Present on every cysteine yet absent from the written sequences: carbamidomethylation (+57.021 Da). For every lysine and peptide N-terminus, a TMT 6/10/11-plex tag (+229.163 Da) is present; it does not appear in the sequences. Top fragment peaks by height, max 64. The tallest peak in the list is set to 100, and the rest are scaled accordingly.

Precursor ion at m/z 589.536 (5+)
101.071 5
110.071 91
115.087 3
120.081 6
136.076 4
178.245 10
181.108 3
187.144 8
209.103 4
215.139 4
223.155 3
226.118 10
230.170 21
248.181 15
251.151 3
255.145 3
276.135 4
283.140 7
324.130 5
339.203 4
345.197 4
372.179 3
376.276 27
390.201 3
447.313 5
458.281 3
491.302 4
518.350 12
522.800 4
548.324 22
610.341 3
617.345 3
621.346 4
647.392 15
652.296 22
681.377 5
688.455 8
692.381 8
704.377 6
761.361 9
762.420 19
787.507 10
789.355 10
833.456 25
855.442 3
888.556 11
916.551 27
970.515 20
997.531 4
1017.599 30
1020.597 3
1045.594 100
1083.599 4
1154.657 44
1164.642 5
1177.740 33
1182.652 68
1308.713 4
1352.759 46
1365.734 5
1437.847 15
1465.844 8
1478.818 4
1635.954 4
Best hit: KAEEEHLGILGPQLHADVGDK
Chance of being right: 99%
Modifications: only the fixed ones; Chemical formula: C122[13C]12H218N31[15N]3O39; Theoretical neutral mass: 2942.6434 Da; Intensity explained: 76%; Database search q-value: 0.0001; From protein: Ceruloplasmin (CP, P00450); Location: 799-819; Species: Homo sapiens; Observed mass: 2942.644 Da; Order taken from the database: K1-E3, L7-G8, P12-Q13
Peaks accounted for: 376.276: y1, 491.302: y2, 548.324: y3, 647.392: y4, 762.420: y5, 833.456: y6, 970.515: y7, 1083.599: y8, 1308.713: y10, 1365.734: y11, 1478.818: y12, 787.507: b3, 916.551: b4, 1045.594: b5, 1182.652: b6, 1352.759: b8, 1465.844: b9, 1635.954: b11, 1164.642: b6-18, 888.556: a4, 1017.599: a5, 1154.657: a6, 1437.847: a9, 181.108: internal HA-28, 209.103: internal HA, 223.155: internal HL-28, 226.118: internal PQ, 251.151: internal HL, 283.140: internal GPQ, 324.130: internal HAD, 339.203: internal PQL, 101.071: Q immonium, 110.071: H immonium, 230.170: tag ion

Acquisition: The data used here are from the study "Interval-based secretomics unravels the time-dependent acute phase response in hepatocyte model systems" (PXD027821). The biological source of the sample is Homo sapiens. The sample: material: secretome (cell culture supernatant). The digesting enzyme was trypsin. Acquired on Q Exactive.